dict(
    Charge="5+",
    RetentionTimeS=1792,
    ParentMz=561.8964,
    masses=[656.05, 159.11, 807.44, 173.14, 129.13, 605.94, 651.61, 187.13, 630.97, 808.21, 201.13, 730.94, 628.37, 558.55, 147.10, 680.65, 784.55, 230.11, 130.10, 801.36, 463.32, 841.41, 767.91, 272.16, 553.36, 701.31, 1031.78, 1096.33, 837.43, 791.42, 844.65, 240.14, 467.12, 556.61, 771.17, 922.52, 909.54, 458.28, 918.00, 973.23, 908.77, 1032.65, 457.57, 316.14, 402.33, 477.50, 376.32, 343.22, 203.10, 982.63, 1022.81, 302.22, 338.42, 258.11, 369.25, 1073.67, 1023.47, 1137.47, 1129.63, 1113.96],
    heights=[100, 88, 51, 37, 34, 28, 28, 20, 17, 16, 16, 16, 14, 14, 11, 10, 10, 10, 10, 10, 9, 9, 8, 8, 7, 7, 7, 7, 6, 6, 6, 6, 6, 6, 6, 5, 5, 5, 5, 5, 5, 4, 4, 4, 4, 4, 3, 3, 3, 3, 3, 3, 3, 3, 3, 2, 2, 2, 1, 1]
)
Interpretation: KEGLDSDVADSSILTSGFQPVSIKPSK 90%
PTMs: none
Molecular formula: C122H201N31O44
Calculated mass: 2804.4444 Da
Explained intensity: 16%
Bonds covered: 4 of 26
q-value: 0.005
Protein: Netrin receptor UNC5A (Unc5a, Q8K1S4)
Residues: 387-413
Order taken from the database: K1-E2, G3-D5, S6-A9, D10-S26
Fragment matches: 147.10 -> y1; 630.97 -> y18(3+); 258.11 -> b2; 272.16 -> b5(2+); 458.28 -> b9(2+); 129.13 -> y1-18; 837.43 -> y8-18; 240.14 -> b2-18; 230.11 -> a2 or y4(2+); 558.55 -> p-18(5+)

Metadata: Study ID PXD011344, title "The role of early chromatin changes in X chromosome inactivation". Organism(s): Mus musculus. Experimental condition: strain: TX1072 female embryonic stem cell line or derived clone; material: embryonic stem cell nuclear extract; extract: anti-FLAG immunoprecipitation, on-bead digest. The proteins had been digested by trypsin. Data were collected with HCD fragmentation on Orbitrap Fusion. Fragment tolerance: 0.5 m/z.